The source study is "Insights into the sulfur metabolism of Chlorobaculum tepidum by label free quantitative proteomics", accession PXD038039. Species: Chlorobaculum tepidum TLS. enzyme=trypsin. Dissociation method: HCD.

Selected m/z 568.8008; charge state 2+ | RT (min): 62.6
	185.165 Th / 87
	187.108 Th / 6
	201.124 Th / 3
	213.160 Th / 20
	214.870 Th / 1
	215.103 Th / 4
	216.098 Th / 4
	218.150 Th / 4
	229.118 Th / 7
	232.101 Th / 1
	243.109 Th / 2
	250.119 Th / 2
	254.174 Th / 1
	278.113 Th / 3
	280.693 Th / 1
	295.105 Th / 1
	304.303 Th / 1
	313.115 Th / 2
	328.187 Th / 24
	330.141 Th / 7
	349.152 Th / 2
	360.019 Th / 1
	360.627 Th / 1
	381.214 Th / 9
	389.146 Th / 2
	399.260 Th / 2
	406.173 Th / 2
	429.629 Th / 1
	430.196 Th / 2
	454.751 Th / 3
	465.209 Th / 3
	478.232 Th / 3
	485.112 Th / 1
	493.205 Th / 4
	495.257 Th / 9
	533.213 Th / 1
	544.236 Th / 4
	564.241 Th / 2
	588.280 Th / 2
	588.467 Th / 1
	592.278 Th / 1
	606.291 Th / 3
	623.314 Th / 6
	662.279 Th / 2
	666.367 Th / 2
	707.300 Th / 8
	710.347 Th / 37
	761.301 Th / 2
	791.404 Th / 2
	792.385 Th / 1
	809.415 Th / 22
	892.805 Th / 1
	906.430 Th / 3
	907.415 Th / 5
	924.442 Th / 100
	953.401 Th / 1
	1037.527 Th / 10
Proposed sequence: VIDVSQNYAK
Estimated confidence: 99%
Precursor mass error: -0.3 ppm | Bonds covered: 8 of 9 | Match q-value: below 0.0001 | Order not shown by the fragments: A9-K10
Peaks accounted for:
| m/z | ion |
|---|---|
| 185.165 | a2 |
| 187.108 | internal VS |
| 201.124 | y2-NH3 |
| 213.160 | b2 |
| 215.103 | internal DV |
| 216.098 | internal SQ |
| 218.150 | y2 |
| 229.118 | internal ID |
| 243.109 | internal QN |
| 250.119 | internal NY-CO |
| 278.113 | internal NY |
| 328.187 | b3 |
| 330.141 | internal SQN |
| 349.152 | internal NYA |
| 381.214 | y3 |
| 406.173 | internal QNY |
| 430.196 | internal DVSQ |
| 478.232 | y4-NH3 |
| 493.205 | internal SQNY |
| 495.257 | y4 |
| 606.291 | y5-NH3 |
| 623.314 | y5 |
| 710.347 | y6 |
| 791.404 | y7-H2O |
| 792.385 | y7-NH3 |
| 809.415 | y7 |
| 906.430 | y8-H2O |
| 907.415 | y8-NH3 |
| 924.442 | y8 |
| 1037.527 | y9 |